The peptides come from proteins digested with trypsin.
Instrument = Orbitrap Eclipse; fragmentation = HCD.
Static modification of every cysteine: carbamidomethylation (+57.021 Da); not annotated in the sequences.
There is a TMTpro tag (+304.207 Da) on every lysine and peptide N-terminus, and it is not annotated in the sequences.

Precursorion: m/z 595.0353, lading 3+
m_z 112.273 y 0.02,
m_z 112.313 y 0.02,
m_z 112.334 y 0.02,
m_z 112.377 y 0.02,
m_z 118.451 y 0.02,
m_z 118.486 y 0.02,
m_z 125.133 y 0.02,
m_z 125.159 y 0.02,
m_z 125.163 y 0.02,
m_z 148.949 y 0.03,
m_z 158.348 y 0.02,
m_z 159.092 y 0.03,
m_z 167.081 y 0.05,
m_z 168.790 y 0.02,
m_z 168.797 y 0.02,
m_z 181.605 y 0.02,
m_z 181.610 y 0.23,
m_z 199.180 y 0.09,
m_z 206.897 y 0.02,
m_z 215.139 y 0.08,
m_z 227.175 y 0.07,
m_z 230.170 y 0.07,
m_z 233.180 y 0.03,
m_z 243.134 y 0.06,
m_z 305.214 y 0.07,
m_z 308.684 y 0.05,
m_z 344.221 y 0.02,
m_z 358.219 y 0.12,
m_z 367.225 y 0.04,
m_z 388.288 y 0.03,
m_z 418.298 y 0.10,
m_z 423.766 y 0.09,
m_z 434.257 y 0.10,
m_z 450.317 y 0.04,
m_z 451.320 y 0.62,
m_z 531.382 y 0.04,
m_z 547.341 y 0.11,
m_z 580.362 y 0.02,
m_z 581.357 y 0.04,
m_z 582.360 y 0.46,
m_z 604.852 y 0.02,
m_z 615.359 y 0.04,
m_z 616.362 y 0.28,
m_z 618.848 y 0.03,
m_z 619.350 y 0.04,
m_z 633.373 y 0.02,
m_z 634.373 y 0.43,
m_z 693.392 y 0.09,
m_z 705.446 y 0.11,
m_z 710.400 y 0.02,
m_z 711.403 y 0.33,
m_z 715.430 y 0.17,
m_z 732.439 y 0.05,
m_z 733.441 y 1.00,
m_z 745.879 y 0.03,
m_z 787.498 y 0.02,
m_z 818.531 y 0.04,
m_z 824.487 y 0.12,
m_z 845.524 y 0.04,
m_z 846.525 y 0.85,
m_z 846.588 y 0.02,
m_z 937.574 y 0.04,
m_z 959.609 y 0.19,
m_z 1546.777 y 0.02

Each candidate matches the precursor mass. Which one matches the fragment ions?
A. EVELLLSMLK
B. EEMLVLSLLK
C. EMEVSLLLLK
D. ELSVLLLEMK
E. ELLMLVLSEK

Choose D, ELSVLLLEMK. Looking at matched b and y ions, we get 2 for A, 2 for B, 2 for C, 11 for D and 4 for E.

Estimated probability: 0.99
Fragment assignments: 199.180 (internal LL-CO), 215.139 (internal LE-CO), 227.175 (internal LL), 243.134 (internal LE), 305.214 (tag ion), 434.257 (b1), 451.320 (y1), 547.341 (b2), 582.360 (y2), 616.362 (b3-H2O), 634.373 (b3), 693.392 (y3-H2O), 705.446 (a4), 711.403 (y3), 715.430 (b4-H2O), 733.441 (b4), 818.531 (a5), 824.487 (y4), 846.525 (b5), 937.574 (y5), 959.609 (b6)